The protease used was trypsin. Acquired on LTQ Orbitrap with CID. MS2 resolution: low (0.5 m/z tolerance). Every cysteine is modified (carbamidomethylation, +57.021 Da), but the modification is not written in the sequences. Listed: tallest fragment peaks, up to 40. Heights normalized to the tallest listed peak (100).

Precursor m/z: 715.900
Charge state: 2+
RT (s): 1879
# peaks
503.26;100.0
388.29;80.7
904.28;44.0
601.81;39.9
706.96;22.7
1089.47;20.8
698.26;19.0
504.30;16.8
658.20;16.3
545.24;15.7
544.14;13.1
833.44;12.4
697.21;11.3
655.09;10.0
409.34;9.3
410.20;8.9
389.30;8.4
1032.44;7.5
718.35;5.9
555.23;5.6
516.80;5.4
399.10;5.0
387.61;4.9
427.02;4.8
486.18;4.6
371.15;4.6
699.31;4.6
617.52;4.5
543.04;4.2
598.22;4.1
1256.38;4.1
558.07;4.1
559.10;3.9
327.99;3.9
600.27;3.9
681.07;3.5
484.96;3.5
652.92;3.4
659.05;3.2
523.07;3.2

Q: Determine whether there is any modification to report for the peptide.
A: None.

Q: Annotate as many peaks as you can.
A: 371.15 [a(4)], 486.18 [y(4)-18], 516.80 [y(9)^2+], 545.24 [y(10)^2+], 598.22 [b(6)], 600.27 [y(5)-17], 601.81 [y(11)^2+], 658.20 [y(12)^2+], 706.96 [precursor-18^2+], 718.35 [y(6)], 833.44 [y(7)], 904.28 [y(8)], 1032.44 [y(9)], 1089.47 [y(10)]

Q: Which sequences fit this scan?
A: DILGKADTLSLER, probability 99%

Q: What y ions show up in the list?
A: y6, y7, y8, y9, y10, y11 and y12.

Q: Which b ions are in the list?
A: b6.

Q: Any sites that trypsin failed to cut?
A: Missed after K5; count 1.

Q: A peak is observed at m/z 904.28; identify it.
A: That peak, m/z 904.28, is y(8): the last 8 residues (ADTLSLER), charge 1+.